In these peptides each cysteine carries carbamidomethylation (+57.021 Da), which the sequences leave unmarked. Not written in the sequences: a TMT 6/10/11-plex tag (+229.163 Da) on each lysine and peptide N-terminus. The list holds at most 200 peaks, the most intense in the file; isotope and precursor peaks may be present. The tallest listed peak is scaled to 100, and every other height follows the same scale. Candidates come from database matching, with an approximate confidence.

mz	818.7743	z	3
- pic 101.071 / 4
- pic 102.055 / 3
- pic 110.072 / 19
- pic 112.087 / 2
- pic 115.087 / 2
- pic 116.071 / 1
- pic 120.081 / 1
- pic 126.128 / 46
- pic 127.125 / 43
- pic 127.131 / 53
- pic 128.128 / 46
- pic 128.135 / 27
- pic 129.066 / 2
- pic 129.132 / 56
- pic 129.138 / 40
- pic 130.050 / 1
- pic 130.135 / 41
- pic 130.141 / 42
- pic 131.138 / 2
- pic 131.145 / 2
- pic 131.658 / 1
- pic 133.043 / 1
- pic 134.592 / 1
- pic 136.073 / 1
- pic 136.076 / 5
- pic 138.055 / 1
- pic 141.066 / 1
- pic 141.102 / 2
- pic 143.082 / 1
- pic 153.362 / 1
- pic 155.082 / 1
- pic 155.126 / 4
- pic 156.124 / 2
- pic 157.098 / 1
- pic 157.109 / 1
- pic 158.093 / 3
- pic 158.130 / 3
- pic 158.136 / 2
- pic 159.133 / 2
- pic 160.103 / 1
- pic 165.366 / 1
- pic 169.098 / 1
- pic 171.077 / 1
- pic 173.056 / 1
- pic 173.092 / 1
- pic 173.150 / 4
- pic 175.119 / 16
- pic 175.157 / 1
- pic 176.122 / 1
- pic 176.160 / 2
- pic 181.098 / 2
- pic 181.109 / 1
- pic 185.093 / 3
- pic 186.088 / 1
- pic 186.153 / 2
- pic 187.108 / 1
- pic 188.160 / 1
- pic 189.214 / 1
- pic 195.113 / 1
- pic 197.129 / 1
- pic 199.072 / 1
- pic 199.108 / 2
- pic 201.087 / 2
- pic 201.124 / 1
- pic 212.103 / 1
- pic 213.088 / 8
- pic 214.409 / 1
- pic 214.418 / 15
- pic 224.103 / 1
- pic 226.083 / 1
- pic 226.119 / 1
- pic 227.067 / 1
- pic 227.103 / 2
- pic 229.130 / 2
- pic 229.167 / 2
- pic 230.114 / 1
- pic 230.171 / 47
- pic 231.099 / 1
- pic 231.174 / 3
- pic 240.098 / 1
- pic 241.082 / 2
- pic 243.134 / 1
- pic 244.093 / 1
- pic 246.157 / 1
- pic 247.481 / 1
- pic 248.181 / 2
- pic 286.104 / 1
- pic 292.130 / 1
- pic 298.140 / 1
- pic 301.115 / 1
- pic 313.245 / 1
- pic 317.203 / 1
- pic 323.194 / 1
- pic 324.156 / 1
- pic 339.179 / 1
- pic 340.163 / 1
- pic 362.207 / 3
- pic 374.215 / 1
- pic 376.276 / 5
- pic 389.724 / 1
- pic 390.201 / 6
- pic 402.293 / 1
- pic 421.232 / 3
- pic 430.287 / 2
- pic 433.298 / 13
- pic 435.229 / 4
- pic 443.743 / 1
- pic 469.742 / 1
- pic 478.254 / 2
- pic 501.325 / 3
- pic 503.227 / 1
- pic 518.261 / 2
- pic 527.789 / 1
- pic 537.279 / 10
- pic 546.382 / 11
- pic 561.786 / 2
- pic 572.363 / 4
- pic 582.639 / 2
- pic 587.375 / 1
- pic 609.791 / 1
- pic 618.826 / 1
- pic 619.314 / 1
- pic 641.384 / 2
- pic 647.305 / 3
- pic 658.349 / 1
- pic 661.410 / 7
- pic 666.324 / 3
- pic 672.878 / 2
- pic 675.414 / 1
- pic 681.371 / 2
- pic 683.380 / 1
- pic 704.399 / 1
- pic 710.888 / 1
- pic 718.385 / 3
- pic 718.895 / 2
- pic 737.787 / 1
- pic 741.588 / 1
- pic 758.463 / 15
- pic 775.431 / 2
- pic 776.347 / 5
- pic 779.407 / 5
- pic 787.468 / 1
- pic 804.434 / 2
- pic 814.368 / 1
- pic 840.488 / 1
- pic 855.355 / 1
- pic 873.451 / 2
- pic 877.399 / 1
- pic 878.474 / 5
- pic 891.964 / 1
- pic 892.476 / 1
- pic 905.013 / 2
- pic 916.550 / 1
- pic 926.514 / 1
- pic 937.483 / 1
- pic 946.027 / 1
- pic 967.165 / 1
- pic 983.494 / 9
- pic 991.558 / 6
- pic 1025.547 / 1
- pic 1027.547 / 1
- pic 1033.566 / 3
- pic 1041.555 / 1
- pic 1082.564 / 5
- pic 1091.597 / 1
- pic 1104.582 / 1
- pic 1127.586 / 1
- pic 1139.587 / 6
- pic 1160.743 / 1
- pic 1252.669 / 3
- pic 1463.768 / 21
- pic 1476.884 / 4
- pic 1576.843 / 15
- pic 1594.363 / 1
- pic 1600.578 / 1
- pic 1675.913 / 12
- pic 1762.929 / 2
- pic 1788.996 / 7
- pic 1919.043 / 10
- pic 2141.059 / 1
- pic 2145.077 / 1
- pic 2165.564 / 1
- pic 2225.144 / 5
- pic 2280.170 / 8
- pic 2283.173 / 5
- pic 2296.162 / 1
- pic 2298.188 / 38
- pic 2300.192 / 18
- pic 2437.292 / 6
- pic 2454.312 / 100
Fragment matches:
mz,ion
175.119,y1
246.157,y2
374.215,y3
537.279,y4
666.324,y5
779.407,y6
878.474,y7
991.558,y8
1476.884,y10
390.201,b1
518.261,b2
647.305,b3
776.347,b4
877.399,b5
1463.768,b8
1576.843,b9
1675.913,b10
1788.996,b11
157.109,y1-H2O
158.093,y1-NH3
229.130,y2-NH3
1919.043,y14-H2O
362.207,a1
619.314,a3
2454.312,prec
587.375,internal-TQK
101.071,Q immonium
102.055,E immonium
112.087,R-NH3 immonium
133.043,C(cam) immonium
136.076,Y immonium
230.171,tag ion
126.128,reporter
127.125,reporter
127.131,reporter
128.128,reporter
128.135,reporter
129.132,reporter
129.138,reporter
130.135,reporter
130.141,reporter
131.138,reporter
131.145,reporter
176.122,y1 isotope
231.174,tag ion isotope
Best match: CQEETTQKLVLEYQAR (99%)
Modifications: only the fixed ones
Elemental formula: C100[13C]8H178N26[15N]2O34S
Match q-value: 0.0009
Protein match: Disabled homolog 2-interacting protein (DAB2IP, Q5VWQ8)
Position in protein: 1065-1080
Taxon: Homo sapiens
Neutral mass: 2453.301 Da
Order not fixed by the main ion series: Q7-K8

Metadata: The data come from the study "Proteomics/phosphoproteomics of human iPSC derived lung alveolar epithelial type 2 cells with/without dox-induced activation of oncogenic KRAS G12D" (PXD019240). Sample origin: Homo sapiens. Sample conditions: strain: iPSC line with NKX2-1 GFP and SFTPC tdTomato reporters; material: iPSC-derived alveolar epithelial type 2 cells; genotype: doxycycline-inducible KRAS G12D in AAVS1; extract: whole proteome; tmt mix: doxycycline vs vehicle. Cleavage enzyme: trypsin. Data were collected on Q Exactive HF-X. Charge deconvolution was applied to those fragments whose charge was readable.